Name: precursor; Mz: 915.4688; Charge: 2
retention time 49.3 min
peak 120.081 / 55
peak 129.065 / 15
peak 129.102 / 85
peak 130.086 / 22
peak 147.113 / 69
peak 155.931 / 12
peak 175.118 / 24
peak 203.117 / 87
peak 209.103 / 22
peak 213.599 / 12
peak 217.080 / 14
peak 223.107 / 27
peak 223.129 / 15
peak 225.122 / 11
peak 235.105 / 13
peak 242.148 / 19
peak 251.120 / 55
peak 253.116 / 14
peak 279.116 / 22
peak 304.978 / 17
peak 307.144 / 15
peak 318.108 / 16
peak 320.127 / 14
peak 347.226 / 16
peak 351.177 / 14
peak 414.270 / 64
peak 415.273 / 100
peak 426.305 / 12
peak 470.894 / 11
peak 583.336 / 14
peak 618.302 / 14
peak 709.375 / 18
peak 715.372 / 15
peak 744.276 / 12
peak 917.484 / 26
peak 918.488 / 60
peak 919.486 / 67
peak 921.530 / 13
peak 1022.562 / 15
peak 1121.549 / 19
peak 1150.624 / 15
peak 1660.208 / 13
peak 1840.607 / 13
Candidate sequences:
1. LQDEGHQTLVFSQSIK, 0.90
Chemical formula: C80H128N22O27
Calculated mass: 1828.9319 Da
Error: -4.8 ppm
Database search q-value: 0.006
Protein match: DNA excision repair protein ERCC-6-like (Ercc6l, Q8BHK9)
Observed mass: 1828.923 Da
Order taken from the database: L1-Q2, D3-H6, Q7-T8, L9-V10, F11-Q13, S14-I15
Fragment annotation: 120.081 imm F, 129.102 y1-H2O, 130.086 y1-NH3, 147.113 y1, 225.122 b2-NH3, 242.148 b2, 347.226 y3, 709.375 y6, 921.530 y8, 1121.549 b10, 1150.624 y10

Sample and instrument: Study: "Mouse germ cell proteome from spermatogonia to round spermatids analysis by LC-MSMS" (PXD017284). The sample under study is from Mus musculus. Sample conditions: material: male germ cells; fraction: fraction 2. Proteins were subjected to digestion with trypsin. Setup: Q Exactive HF, HCD.